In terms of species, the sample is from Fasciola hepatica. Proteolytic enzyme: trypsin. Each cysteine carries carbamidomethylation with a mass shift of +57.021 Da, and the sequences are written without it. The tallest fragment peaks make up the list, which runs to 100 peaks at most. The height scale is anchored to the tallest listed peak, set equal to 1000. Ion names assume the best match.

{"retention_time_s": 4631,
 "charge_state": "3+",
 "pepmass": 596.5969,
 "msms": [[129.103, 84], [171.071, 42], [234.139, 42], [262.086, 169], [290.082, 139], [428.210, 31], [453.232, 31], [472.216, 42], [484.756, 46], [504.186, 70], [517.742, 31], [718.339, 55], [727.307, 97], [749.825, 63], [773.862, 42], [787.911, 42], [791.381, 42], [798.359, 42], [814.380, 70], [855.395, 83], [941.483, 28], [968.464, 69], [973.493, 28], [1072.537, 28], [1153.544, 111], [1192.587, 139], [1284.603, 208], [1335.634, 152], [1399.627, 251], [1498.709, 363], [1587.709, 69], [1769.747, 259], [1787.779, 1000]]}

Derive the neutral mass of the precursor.
1786.769 Da = 3 × (m/z − 1.00728).

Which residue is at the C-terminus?
Arginine, symbol R.

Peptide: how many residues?
Residue count: 14.

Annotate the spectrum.
262.086 a2, 290.082 b2, 428.210 y6++, 484.756 y7++, 727.307 y5, 814.380 y13++, 855.395 y6, 1284.603 y10, 1335.634 y11-CH4SO, 1399.627 y11, 1498.709 y12, 1787.779 parent

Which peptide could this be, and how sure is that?
CEVDMGQIKEEFM[+15.9949]R - almost certain

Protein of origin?
Annexin (D915_003086, A0A4E0S0Z4), residues 405 to 418.

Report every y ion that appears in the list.
y5, y6, y7, y10, y11, y12 and y13.

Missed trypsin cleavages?
1, after K9.

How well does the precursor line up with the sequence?
The expected m/z is 596.5969, making the error 0.0 ppm.